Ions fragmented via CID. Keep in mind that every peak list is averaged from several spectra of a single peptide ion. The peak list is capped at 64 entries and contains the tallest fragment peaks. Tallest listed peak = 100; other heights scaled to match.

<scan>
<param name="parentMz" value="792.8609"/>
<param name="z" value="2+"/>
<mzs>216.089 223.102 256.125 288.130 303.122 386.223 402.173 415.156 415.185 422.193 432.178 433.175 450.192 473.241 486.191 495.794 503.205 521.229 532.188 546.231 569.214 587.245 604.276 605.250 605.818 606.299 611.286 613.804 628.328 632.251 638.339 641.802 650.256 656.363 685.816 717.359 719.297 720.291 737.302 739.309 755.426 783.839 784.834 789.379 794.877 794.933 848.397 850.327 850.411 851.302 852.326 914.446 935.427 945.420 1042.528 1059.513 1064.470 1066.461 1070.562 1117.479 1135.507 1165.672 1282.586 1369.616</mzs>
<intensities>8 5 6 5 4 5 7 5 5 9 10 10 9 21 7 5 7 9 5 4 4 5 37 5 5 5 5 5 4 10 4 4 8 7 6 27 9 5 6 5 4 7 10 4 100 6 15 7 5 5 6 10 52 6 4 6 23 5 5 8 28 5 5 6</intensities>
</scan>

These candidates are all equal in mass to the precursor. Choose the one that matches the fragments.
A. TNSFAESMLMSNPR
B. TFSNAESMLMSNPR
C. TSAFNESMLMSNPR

A, which is TNSFAESMLMSNPR.

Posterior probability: 99%
Peaks accounted for: y4 at 473.241, y5 at 604.276, y6 at 717.359, y7 at 848.397, y8 at 935.427, y9 at 1064.470, y10 at 1135.507, y11 at 1282.586, y11²⁺ at 641.802, y12 at 1369.616, b2 at 216.089, b3 at 303.122, b4 at 450.192, b5 at 521.229, b6 at 650.256, b7 at 737.302, y5-NH3 at 587.245, y10-H2O at 1117.479, b4-H2O at 432.178, b4-NH3 at 433.175, b5-H2O at 503.205, b6-H2O at 632.251, b7-H2O at 719.297, b8-H2O at 850.327, b8-NH3 at 851.302, a4 at 422.193, prec-H2O²⁺ at 783.839, b7-H2O 13C at 720.291